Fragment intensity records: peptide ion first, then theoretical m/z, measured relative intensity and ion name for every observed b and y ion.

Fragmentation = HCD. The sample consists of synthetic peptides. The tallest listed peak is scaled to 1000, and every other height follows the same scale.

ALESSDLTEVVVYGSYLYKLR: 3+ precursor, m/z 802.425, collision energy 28
175.119 (167) y1;
185.128 (1000) b2;
314.171 (190) b3;
579.361 (119) y4;
581.816 (95) y9 2+;
631.351 (167) y10 2+;
794.940 (119) y13 2+;
845.464 (190) y14 2+;
902.006 (190) y15 2+;
959.520 (143) y16 2+;
999.562 (381) y8;
1003.036 (286) y17 2+;
1046.552 (476) y18 2+;
1111.073 (452) y19 2+;
1162.625 (476) y9;
1261.694 (310) y10;
1360.762 (214) y11;
1459.831 (71) y12

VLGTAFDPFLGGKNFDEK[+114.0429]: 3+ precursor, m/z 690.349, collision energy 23
213.160 (420) b2;
261.156 (100) y1;
270.181 (50) b3;
371.229 (50) b4;
390.198 (50) y2;
442.266 (40) b5;
504.741 (10) y8 2+;
505.225 (20) y3;
561.283 (10) y9 2+;
683.344 (160) y11 2+;
704.361 (20) b7;
740.857 (60) y12 2+;
766.337 (10) y5;
814.391 (170) y13 2+;
840.425 (10) b16 2+;
849.910 (180) y14 2+;
900.434 (100) y15 2+;
904.946 (10) b17 2+;
928.944 (1000) y16 2+;
948.483 (20) b9;
951.453 (20) y7;
985.486 (90) y17 2+;
1008.474 (90) y8;
1121.559 (20) y9;
1365.680 (50) y11

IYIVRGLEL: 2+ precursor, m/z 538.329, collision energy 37
132.102 (140) y1;
277.155 (210) b2;
390.239 (20) b3;
587.351 (80) y5;
645.408 (20) b5;
686.420 (490) y6;
702.430 (50) b6;
799.504 (1000) y7;
815.514 (30) b7;
962.567 (510) y8

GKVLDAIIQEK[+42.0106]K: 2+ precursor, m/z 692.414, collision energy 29
147.113 (130) y1;
186.124 (860) b2;
285.192 (600) b3;
317.218 (340) y2;
398.276 (330) b4;
446.261 (220) y3;
513.303 (290) b5;
550.322 (30) y9 2+;
574.320 (360) y4;
584.340 (140) b6;
619.361 (20) b11 2+;
663.903 (80) y11 2+;
687.404 (600) y5;
697.424 (250) b7;
800.488 (360) y6;
810.508 (150) b8;
871.525 (600) y7;
938.567 (60) b9;
986.552 (880) y8;
1067.609 (70) b10;
1099.636 (1000) y9;
1198.704 (580) y10;
1237.715 (70) b11

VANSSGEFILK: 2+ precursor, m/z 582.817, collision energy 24
147.113 (170) y1;
171.113 (1000) b2;
260.197 (230) y2;
285.156 (330) b3;
372.188 (180) b4;
373.281 (70) y3;
440.742 (30) y8 2+;
459.220 (60) b5;
497.764 (400) y9 2+;
520.349 (110) y4;
533.282 (130) y10 2+;
645.284 (10) b7;
649.392 (50) y5;
706.413 (440) y6;
792.352 (10) b8;
793.445 (550) y7;
880.477 (500) y8;
905.436 (30) b9;
994.520 (930) y9;
1018.520 (20) b10;
1065.557 (300) y10

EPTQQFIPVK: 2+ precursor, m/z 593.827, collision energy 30
147.113 (170) y1;
246.181 (50) y2;
343.234 (1000) y3;
456.318 (120) y4;
480.779 (20) y8 2+;
529.306 (80) y9 2+;
603.386 (140) y5;
731.445 (140) y6;
844.420 (30) b7;
859.504 (40) y7;
960.551 (60) y8

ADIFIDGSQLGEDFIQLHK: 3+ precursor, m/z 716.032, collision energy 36
147.113 (170) y1;
187.071 (400) b2;
284.172 (690) y2;
300.155 (990) b3;
397.256 (350) y3;
447.224 (200) b4;
515.272 (30) y8 2+;
525.314 (340) y4;
543.783 (30) y9 2+;
560.308 (40) b5;
600.325 (50) y10 2+;
638.398 (200) y5;
675.335 (50) b6;
707.870 (10) y12 2+;
736.381 (30) y13 2+;
785.467 (240) y6;
793.894 (30) y14 2+;
850.436 (20) y15 2+;
900.494 (260) y7;
947.447 (20) b9;
1029.536 (140) y8;
1086.558 (1000) y9;
1199.642 (390) y10;
1327.700 (50) y11;
1414.733 (20) y12;
1471.754 (50) y13;
1586.781 (60) y14

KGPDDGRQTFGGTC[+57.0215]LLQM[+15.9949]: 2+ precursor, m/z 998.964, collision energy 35
166.053 (537) y1;
186.124 (84) b2;
283.176 (21) b3;
294.112 (832) y2;
398.203 (474) b4;
407.196 (347) y3;
513.230 (526) b5;
520.280 (53) y4;
551.767 (42) b10 2+;
570.252 (21) b6;
580.278 (32) b11 2+;
608.789 (53) b12 2+;
659.313 (189) b13 2+;
680.311 (53) y5;
726.353 (221) b7;
739.328 (884) b14 2+;
781.358 (42) y6;
795.870 (1000) b15 2+;
852.412 (716) b16 2+;
854.411 (95) b8;
895.401 (42) y8;
906.406 (42) y16 2+;
916.441 (421) b17 2+;
955.459 (53) b9;
1102.528 (126) b10;
1159.549 (74) b11;
1216.571 (53) b12;
1317.618 (53) b13